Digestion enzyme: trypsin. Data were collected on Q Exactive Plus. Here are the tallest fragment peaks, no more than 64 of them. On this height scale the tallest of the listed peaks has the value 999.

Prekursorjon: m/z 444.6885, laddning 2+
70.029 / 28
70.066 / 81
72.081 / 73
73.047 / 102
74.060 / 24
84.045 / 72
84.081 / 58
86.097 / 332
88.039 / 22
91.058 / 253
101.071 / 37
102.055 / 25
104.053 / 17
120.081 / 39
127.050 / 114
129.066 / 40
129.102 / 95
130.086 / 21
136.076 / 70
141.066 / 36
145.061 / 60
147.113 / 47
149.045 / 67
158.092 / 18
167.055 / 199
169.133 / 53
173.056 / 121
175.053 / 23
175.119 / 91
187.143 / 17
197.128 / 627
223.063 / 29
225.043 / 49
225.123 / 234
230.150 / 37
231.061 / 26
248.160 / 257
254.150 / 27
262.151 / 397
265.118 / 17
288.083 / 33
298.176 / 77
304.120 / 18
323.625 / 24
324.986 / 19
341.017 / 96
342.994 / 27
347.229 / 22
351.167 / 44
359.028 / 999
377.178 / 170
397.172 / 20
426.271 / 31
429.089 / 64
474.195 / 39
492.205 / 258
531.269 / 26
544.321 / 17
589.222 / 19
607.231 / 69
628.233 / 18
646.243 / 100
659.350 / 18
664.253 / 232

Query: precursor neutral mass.
By the relation M = (m/z − 1.00728) × 2, M is 887.362 Da.

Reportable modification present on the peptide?
Yes, it bears cyclisation to pyroglutamate on the N-terminus.

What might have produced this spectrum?
[Gln->pyro-Glu]-QLGDDDSR (confident, 99%)

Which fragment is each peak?
175.119 y1, 262.151 y2, 377.178 y3, 492.205 y4, 607.231 y5, 304.120 y5++, 664.253 y6, 225.123 b2, 397.172 b4, 158.092 y1-NH3, 474.195 y4-H2O, 589.222 y5-H2O, 646.243 y6-H2O, 323.625 y6-H2O++, 265.118 b3-NH3, 84.045 a1, 197.128 a2, 254.150 a3, 145.061 internal GD-CO, 173.056 internal GD, 231.061 internal DD, 288.083 internal GDD, 86.097 imm L/I, 88.039 imm D, 101.071 imm Q

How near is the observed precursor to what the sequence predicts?
From the calculated m/z, 444.6883, an error of +0.4 ppm follows.